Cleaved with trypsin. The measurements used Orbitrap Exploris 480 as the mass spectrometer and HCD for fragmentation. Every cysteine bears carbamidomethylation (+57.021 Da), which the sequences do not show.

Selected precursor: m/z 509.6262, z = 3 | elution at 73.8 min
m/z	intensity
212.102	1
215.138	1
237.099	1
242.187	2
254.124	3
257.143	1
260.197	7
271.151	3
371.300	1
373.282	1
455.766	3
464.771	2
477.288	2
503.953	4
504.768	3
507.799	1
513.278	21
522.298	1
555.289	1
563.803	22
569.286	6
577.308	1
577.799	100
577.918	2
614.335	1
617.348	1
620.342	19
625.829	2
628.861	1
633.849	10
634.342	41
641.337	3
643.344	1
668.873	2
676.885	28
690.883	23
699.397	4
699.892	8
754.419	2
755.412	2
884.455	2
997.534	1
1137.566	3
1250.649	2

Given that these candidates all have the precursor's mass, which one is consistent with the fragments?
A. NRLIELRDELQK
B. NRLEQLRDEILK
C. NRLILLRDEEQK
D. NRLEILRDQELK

B (NRLEQLRDEILK). Looking at matched b and y ions, we get 3 for A, 14 for B, 3 for C and 8 for D.

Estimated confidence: 0.99
Explained peaks: b(9)++ at 577.799, b(10)++ at 634.342, b(11)++ at 690.883, y(9)-NH3++ at 563.803, b(4) at 513.278, y(2) at 260.197, b(9)-NH3++ at 569.286, precursor-NH3+++ at 503.953, b(2) at 271.151, b(9)-NH3 at 1137.566, b(2)-NH3 at 254.124, b(8)-NH3++ at 504.768, b(7)++ at 455.766, b(5) at 641.337, b(10)-NH3++ at 625.829, b(6) at 754.419, y(2)-H2O at 242.187, b(10)-NH3 at 1250.649, y(5) at 617.348, y(8)++ at 507.799, b(4)++ at 257.143, y(10)++ at 628.861, y(3) at 373.282